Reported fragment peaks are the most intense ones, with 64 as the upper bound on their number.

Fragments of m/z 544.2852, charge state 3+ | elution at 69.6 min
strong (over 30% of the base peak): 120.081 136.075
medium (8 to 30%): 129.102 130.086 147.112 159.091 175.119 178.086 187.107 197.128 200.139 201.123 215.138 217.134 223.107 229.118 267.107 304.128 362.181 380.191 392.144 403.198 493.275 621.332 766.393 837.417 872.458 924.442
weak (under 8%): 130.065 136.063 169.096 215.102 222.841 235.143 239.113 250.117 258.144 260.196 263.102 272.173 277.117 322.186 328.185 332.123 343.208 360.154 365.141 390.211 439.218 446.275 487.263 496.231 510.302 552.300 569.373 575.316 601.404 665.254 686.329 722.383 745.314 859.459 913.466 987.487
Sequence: HELLQPFN[Deamidated]VLYEK
Assignment confidence: 98%
Modified residues: deamidation on N8 | Monoisotopic mass: 1629.8403 Da | Precursor mass error: -4.0 ppm | Cleavages seen: 9 of 12 | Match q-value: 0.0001 | Protein: Proliferation-associated protein 2G4 (Pa2g4, P50580) | Protein positions: 299-311 | Order not shown by the fragments: H1-E2, N8-V9, Y11-E12
Peak labels: immonium F at 120.08, y_1-H2O+ at 129.10, y_1-NH3+ at 130.09, immonium Y at 136.08, y_1+ at 147.11, internal-N[Deamidated]V-CO at 187.11, internal-N[Deamidated]V at 215.10, a_2+ at 239.11, y_2-H2O+ at 258.14, internal-FN[Deamidated] at 263.10, b_2+ at 267.11, internal-N[Deamidated]VL at 328.19, internal-PFN[Deamidated] at 360.15, b_3-H2O+ at 362.18, b_3+ at 380.19, y_3+ at 439.22, b_4+ at 493.28, y_4+ at 552.30, b_5+ at 621.33, y_6+ at 766.39, y_7+ at 913.47

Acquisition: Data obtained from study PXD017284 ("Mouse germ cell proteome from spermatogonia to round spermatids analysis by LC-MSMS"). The sample was sourced from Mus musculus. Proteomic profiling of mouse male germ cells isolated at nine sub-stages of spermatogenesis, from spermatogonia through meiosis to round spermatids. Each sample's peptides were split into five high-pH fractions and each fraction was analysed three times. The sample: material: male germ cells; fraction: fraction 2. Digestion: trypsin. Run on Q Exactive HF, fragmented with HCD.